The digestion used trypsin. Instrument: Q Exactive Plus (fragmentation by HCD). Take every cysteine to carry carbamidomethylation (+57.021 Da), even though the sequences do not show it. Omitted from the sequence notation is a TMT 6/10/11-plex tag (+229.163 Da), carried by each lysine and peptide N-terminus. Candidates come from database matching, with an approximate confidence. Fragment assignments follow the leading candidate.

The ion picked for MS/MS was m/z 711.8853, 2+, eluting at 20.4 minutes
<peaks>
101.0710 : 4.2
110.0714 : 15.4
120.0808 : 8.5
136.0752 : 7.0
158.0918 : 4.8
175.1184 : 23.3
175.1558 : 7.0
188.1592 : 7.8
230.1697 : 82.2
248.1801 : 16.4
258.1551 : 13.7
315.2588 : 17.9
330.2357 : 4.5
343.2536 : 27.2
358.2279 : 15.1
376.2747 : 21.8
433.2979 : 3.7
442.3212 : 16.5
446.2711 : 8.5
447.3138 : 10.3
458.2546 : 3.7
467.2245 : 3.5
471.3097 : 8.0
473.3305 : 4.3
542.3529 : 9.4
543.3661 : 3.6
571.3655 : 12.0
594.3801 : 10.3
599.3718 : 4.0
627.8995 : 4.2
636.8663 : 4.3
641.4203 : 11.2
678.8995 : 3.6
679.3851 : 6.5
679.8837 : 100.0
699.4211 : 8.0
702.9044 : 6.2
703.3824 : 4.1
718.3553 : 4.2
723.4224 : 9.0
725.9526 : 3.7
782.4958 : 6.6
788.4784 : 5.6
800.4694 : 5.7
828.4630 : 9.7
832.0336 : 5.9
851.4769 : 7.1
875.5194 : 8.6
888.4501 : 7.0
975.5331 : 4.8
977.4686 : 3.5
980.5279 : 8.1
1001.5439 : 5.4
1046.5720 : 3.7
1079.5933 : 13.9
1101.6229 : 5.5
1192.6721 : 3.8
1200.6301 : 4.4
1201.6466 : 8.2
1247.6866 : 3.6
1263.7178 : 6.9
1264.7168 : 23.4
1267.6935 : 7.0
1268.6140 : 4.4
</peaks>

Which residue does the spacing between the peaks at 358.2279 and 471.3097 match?
The match is leucine or isoleucine (L/I): gap 113.0818, residue mass 113.0841.

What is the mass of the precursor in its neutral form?
M = (m/z − 1.00728) × 2 = 1421.756 Da.

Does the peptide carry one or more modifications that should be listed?
Reportable modification: yes; oxidation on M9.

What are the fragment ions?
679.8837 is prec-CH4SO^2, 230.1697 is whole tag, 175.1184 is y1, 358.2279 is b1, 258.1551 is y2-CH4SO, 641.4203 is b4, 542.3529 is b3, 875.5194 is b6, 120.0808 is immonium F, 471.3097 is b2, 788.4784 is b5, 1101.6229 is b8, 1001.5439 is y9-CH4SO, 158.0918 is y1-NH3, 330.2357 is a1, 101.0710 is immonium Q, 718.3553 is y6-CH4SO, 703.3824 is prec-NH3^2

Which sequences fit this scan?
QLAVFSPEM[Oxidation]R
Estimated confidence: 99%
Probable second peptide in the scan: IVEQEFAK [z=2] - 376.2747 is y1, 442.3212 is b2, 447.3138 is y2, 571.3655 is b3, 594.3801 is y3, 699.4211 is b4, 723.4224 is y4, 828.4630 is b5, 851.4769 is y5, 975.5331 is b6, 980.5279 is y6, 1046.5720 is b7, 1079.5933 is y7